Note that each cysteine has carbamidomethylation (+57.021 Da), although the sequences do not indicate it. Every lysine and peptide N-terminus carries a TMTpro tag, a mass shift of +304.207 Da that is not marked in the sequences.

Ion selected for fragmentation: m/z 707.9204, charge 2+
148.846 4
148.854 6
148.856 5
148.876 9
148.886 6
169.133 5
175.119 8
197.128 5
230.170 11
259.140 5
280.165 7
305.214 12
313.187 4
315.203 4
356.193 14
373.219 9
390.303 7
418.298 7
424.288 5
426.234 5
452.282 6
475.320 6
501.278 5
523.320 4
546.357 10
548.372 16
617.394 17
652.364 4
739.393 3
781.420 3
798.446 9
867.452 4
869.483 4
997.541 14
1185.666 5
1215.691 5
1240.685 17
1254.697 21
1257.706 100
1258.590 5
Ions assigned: {"b4": 617.394, "y3-NH3": 356.193, "y10": 997.541, "whole tag": 305.214, "b3": 546.357, "y3": 373.219, "y7": 798.446, "y1": 175.119, "a1": 390.303, "b1": 418.298, "b2": 475.320, "int PVTQ": 426.234, "y2-NH3": 259.140, "y4": 501.278, "y8": 869.483, "y7-NH3": 781.420}
Ranked matches: {"LGAAPVTQPTR": 0.99}
Modified residues: only the fixed ones
Chemical formula: C56[13C]7H108N16[15N]2O18
Monoisotopic mass: 1413.8265 Da
Mass error: -0.1 ppm
Intensity explained: 34%
Backbone bonds with an ion: 7 of 10
Taxon: Mus musculus
Precursor neutral mass: 1413.826 Da
Order not fixed by the main ion series: P5-T7, P9-T10

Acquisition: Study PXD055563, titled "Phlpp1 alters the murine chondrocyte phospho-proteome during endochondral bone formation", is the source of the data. Source organism: Mus musculus. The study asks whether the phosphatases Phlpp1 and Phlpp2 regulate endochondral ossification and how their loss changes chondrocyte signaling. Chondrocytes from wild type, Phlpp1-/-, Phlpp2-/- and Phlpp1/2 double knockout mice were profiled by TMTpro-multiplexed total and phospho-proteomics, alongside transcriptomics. Sample conditions: material: chondrocytes; extract: total protein (unenriched); fraction: 07. Enzyme used for proteolysis: trypsin. Spectra from Orbitrap Fusion Lumos.